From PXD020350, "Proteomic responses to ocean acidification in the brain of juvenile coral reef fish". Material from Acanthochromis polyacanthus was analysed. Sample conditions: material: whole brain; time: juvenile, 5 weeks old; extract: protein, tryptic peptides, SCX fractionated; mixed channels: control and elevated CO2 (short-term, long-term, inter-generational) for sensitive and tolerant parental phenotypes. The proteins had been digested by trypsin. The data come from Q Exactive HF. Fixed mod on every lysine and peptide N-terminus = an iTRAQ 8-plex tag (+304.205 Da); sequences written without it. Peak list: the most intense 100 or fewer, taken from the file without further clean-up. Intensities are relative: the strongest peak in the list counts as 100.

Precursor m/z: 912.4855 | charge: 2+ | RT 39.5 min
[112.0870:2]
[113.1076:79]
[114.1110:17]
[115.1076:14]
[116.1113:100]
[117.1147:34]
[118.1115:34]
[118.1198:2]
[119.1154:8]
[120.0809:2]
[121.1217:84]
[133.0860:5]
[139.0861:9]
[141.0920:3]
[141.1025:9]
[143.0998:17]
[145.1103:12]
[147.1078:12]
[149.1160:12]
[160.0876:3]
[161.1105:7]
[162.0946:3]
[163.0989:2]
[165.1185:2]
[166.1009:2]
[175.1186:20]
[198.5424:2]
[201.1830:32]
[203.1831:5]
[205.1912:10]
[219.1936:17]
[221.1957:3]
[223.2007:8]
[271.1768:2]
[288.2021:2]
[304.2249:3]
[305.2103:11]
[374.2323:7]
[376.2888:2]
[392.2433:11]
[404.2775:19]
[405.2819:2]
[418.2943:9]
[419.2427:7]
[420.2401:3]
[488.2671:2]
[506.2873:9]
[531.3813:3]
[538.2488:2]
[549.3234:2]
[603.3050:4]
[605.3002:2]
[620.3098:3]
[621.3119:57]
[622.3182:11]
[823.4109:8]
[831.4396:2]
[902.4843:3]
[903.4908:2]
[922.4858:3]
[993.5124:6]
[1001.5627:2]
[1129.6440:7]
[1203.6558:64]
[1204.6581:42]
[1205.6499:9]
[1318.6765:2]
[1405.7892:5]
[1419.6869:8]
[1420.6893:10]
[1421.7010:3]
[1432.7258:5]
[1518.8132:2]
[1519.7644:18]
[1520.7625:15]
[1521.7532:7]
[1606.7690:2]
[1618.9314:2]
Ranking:
  SNDPIAVAFGEMLR (prob. 99%)
Mods: only the fixed ones
Bonds covered: 10 of 13
Species: Acanthochromis polyacanthus
What each peak is: y1 at 175.1186, y2 at 288.2021, y3 at 419.2427, y5 at 605.3002, y7 at 823.4109, y8 at 922.4858, y9 at 993.5124, y11 at 1203.6558, y12 at 1318.6765, y13 at 1432.7258, b1 at 392.2433, b2 at 506.2873, b3 at 621.3119, b5 at 831.4396, b6 at 902.4843, b7 at 1001.5627, y2-NH3 at 271.1768, b3-H2O at 603.3050, R-NH3 immonium at 112.0870, whole tag at 305.2103, reporter at 113.1076, reporter at 114.1110, reporter at 115.1076, reporter at 116.1113, reporter at 117.1147, reporter at 118.1115, reporter at 118.1198, reporter at 119.1154, reporter at 121.1217, b3 iso1 at 622.3182, b6 iso1 at 903.4908, y11 iso1 at 1204.6581